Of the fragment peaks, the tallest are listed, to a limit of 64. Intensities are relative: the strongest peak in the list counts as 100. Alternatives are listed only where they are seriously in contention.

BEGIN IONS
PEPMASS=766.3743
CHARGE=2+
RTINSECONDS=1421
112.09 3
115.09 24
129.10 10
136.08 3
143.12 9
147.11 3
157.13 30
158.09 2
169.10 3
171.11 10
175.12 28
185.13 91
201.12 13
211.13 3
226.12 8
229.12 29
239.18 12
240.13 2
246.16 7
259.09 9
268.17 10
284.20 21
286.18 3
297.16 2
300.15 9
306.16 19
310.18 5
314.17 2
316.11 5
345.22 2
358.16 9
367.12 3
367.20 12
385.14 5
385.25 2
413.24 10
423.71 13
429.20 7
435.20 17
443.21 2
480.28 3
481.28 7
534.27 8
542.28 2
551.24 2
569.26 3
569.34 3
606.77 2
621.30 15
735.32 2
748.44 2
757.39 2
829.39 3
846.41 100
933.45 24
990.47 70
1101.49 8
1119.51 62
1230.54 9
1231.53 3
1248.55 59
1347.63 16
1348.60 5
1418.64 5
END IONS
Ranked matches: {"IAVEEGSPQSVEMR": 0.99}
PTMs: none
Calculated mass: 1530.7348 Da
Precursor mass error: -0.5 ppm
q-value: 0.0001
Protein: Glycerol-3-phosphate acyltransferase (MXAN_3288, Q1D786)
Protein positions: 591-604
Organism: Myxococcus xanthus
Assignments:
y_7	846.41
b_2	185.13
y_9	990.47
y_10	1119.51
y_11	1248.55
a_2	157.13
internal VE	229.12
y_1	175.12
y_8	933.45
b_3	284.20
y_2	306.16
y_3	435.20
y_12	1347.63
y_5	621.30
y_7(2+)	423.71
internal VE-28	201.12
internal AV	171.11
b_4	413.24
internal EE	259.09
internal VEE	358.16
internal AVE	300.15
y_11-18	1230.54
internal AV-28	143.12
y_10-18	1101.49
internal PQ	226.12
y_4	534.27
internal AVEE	429.20
internal EEG	316.11
y_11-17	1231.53
y_7-17	829.39
R-17 immonium	112.09
y_1-17	158.09
b_5	542.28
a_4	385.25

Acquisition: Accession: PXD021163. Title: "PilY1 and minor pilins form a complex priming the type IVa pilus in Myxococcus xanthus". Species sampled: Myxococcus xanthus DK 1622. Digestion protease: trypsin. The data come from Q Exactive.